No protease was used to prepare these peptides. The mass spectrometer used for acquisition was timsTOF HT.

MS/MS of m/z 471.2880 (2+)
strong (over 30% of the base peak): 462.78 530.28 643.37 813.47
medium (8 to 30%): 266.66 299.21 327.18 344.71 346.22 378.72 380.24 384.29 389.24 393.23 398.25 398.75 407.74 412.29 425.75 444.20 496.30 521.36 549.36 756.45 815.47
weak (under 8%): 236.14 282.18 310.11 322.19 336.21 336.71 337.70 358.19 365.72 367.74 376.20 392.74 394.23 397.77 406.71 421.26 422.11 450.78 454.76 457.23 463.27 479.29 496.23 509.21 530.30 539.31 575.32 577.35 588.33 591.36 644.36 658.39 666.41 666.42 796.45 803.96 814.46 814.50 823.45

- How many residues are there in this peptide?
  It contains 8 residues.

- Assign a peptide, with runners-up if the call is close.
  #1 KGLLHRAF: 0.99

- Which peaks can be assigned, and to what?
  b(3)-NH3 = 282.18; b(3) = 299.21; y(5)(2+) = 322.19; b(6)-NH3(2+) = 344.71; y(3)-NH3 = 376.20; y(6)(2+) = 378.72; b(7)-NH3(2+) = 380.24; y(3) = 393.23; b(4) = 412.29; int GLLH = 421.26; precursor-NH3(2+) = 462.78; a(5) = 521.36; y(4) = 530.28; b(5) = 549.36; y(5) = 643.37; y(6) = 756.45; y(7)-NH3 = 796.45; y(7) = 813.47

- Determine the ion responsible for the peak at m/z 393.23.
  The peak at m/z 393.23 belongs to y(3), i.e. the last 3 residues (RAF), charge 1+.

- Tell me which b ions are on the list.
  b3, b4 and b5.

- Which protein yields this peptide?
  Isopentenyl-diphosphate delta-isomerase 2 (Idi2, Q8BFZ6), residues 47 to 54 (not unique: other genes encoding it, 1).